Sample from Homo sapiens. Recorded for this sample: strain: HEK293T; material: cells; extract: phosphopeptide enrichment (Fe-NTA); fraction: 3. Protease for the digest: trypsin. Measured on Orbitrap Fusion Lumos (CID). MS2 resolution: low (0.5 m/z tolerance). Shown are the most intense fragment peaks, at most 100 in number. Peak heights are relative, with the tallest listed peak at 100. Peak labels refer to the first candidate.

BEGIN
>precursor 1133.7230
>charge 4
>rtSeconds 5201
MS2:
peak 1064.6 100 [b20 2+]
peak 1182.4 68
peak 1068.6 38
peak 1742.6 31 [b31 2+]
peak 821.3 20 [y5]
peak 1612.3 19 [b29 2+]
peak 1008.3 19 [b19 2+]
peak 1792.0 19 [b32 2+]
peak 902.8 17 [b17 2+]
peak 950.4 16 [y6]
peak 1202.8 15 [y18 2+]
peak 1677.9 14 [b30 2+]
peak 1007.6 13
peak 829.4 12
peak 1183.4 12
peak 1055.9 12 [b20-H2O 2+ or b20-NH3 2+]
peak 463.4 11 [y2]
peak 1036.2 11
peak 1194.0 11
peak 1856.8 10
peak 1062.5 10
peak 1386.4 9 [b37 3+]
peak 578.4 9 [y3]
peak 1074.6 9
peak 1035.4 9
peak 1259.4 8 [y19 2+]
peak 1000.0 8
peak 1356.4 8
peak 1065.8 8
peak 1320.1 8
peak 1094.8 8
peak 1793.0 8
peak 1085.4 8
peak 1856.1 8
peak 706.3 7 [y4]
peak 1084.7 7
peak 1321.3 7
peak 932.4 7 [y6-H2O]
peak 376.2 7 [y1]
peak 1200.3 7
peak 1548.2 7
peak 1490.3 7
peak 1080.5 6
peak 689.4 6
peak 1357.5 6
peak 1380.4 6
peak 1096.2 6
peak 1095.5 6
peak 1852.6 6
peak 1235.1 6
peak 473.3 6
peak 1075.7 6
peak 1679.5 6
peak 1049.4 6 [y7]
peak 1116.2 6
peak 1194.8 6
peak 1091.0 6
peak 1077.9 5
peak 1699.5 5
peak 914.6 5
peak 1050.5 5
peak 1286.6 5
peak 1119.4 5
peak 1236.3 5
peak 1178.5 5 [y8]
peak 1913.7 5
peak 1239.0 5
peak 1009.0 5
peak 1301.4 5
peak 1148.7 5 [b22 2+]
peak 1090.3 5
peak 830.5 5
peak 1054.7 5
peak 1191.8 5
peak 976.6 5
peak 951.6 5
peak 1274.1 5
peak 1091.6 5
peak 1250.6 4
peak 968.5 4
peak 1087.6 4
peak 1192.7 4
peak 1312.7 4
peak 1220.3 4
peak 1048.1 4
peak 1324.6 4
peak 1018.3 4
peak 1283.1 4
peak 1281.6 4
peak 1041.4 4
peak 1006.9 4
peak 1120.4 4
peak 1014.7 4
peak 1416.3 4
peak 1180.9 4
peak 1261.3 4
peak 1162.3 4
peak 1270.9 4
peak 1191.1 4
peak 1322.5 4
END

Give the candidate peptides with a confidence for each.
[+42.0106]-AGEGDQQDAAHNM[+15.9949]GNHLPLLPAES[+79.9663]EEEDEMEVEDQDSK[+229.1629]
Estimated probability: 98%

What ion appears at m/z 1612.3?
That's b29 2+ at m/z 1612.3, in other words the first 29 residues (AGEGDQQDAAHNMGNHLPLLPAESEEEDE), charge 2+.

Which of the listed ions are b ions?
b17, b19, b20, b22, b29, b30, b31, b32 and b37.